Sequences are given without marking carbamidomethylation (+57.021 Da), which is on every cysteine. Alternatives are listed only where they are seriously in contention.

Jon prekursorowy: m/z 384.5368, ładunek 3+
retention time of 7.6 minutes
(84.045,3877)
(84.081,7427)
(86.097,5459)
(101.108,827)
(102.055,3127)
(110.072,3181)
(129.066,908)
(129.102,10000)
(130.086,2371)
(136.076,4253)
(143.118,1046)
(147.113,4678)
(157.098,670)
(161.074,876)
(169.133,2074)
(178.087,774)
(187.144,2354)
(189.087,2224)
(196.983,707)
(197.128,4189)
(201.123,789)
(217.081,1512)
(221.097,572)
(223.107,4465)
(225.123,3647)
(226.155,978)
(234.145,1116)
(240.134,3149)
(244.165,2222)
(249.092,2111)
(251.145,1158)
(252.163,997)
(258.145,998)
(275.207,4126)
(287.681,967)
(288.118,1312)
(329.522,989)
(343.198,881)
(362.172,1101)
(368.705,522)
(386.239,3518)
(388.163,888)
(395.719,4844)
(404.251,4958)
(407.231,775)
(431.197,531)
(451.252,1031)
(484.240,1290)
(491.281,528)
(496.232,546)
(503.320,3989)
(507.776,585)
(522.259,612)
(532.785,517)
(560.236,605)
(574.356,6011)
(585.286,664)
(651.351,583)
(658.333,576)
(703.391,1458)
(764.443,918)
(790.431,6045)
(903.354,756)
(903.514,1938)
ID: M[Oxidation]TISEAVEKK (0.99)
Modified residues: oxidation on M1
Formula: C48H86N12O18S
Explained intensity: 67%
Taxon: Sordaria macrospora
Neutral mass: 1150.589 Da
Order not fixed by the main ion series: M1-T2
Fragment matches:
129.102 y1-H2O
84.081 imm(K-NH3)
790.431 y7
574.356 y5
86.097 imm(L/I)
404.251 y3
395.719 y7++
147.113 y1
275.207 y2
503.320 y4
84.045 imm(E-H2O)
386.239 y3-H2O
240.134 int. EK-H2O
102.055 imm(E)
130.086 y1-NH3
189.087 int. SE-CO
249.092 b2
903.514 y8
217.081 int. SE
703.391 y6
288.118 int. SEA
362.172 b3
258.145 int. EK
252.163 y4++
287.681 y5++
343.198 y6-H2O++
101.108 imm(K)
201.123 int. IS
585.286 b6-CH4SO
560.236 b5-H2O
221.097 a2
431.197 b4-H2O

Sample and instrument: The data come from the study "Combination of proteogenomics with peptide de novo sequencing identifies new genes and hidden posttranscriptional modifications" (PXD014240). Organism of origin: Sordaria macrospora. Recorded for this sample: strain: R19027 (wild type); genotype: wild type; genome: PRJNA391581; material: mycelium; time: 7 days; medium: BMM liquid medium; method: trypsin digestion, pH 8. The enzyme used for digestion was trypsin.